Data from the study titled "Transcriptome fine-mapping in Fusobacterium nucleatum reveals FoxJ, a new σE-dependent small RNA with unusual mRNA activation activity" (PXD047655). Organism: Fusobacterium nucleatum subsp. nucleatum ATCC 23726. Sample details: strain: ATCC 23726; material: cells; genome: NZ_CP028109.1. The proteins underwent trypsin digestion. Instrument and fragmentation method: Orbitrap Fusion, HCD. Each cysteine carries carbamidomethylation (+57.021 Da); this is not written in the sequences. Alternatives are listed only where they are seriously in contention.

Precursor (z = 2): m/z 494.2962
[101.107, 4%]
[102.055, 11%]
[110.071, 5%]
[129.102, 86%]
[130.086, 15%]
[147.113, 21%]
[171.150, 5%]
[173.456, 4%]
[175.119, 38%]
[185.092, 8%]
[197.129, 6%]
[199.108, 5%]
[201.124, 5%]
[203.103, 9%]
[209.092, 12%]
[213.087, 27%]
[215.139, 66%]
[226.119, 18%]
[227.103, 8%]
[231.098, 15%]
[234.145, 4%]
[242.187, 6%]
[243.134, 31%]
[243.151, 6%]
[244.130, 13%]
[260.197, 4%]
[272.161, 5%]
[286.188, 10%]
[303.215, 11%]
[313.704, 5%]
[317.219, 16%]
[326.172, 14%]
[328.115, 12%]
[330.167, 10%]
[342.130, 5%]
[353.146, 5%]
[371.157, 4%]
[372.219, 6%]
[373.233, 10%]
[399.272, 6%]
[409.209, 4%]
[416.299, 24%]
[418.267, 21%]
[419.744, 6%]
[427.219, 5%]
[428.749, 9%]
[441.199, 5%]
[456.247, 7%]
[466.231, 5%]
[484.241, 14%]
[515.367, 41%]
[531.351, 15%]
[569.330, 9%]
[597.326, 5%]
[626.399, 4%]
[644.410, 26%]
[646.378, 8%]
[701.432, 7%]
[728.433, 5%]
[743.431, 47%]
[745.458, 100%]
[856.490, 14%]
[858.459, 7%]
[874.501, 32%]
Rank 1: LETEVLKR
Assignment confidence: 99%
Modifications: none
Elemental formula: C43H78N12O14
Share of listed intensity explained: 54%
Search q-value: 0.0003
Protein's organism: Fusobacterium nucleatum
Precursor neutral mass: 986.578 Da
Residues whose order the peaks leave open: none
Labelled peaks:
- 175.119: y1
- 303.215: y2
- 416.299: y3
- 515.367: y4
- 644.410: y5
- 745.458: y6
- 373.233: y6²⁺
- 874.501: y7
- 243.134: b2
- 286.188: y2-NH3
- 399.272: y3-NH3
- 626.399: y5-H2O
- 313.704: y5-H2O²⁺
- 728.433: y6-NH3
- 856.490: y7-H2O
- 428.749: y7-H2O²⁺
- 326.172: b3-H2O
- 215.139: a2
- 203.103: int. ET-CO
- 213.087: int. ET-H2O
- 231.098: int. ET
- 242.187: int. LK
- 330.167: int. TEV
- 101.107: imm(K)
- 102.055: imm(E)
Further peaks fit a co-eluting peptide: KDPDITGIK (2+, m/z 493.78): y1 147.113, b2 244.130, y2 260.197, y3 317.219, y4 418.267, y5 531.351, y6 646.378, y7 743.431, y8 858.459